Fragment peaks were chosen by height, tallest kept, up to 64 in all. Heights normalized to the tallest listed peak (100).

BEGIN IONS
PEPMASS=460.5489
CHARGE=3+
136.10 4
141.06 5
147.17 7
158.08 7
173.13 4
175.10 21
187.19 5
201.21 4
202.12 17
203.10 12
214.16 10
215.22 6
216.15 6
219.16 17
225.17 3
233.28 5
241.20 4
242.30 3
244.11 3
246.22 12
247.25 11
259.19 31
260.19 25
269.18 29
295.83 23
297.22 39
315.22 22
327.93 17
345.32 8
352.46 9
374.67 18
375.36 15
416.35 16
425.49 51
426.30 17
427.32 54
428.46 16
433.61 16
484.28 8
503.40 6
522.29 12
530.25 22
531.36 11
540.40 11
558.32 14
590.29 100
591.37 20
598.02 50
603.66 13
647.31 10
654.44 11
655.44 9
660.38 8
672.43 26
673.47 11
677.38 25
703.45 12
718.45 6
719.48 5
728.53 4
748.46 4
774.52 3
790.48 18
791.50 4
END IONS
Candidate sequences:
  (+57.02)-KDNDFIYHDR (low, 45%)
  K(+57.02)DNDFIYHDR (very low, 35%)
  KD(+57.02)NDFIYHDR (very low, 5%)
Same sequence; the site is what is uncertain.
Protein match: Programmed cell death 6-interacting protein (PDCD6IP, Q8WUM4)
What each peak is (top candidate):
ion	m/z
imm. Y	136.10
y1	175.10
y3^2	214.16
y4^2	295.83
y5^2	352.46
y6^2	425.49
y3	427.32
y3 isotope	428.46
b4	530.25
y8^2	540.40
y4	590.29
y4 isotope	591.37
y9^2	598.02
b9^2	603.66
b5	677.38
y5	703.45
b6	790.48
b6 isotope	791.50

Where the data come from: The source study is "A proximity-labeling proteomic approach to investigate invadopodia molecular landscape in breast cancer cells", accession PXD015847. The biological source of the sample is Homo sapiens. Conditions of this sample: strain: MDA-MB-231; material: cells; extract: avidin pulldown of biotinylated proteins. Protein digestion was performed with trypsin. Tandem mass spectra were obtained on LTQ Orbitrap Velos. Fragments were measured at unit resolution, so match them within 0.5 m/z.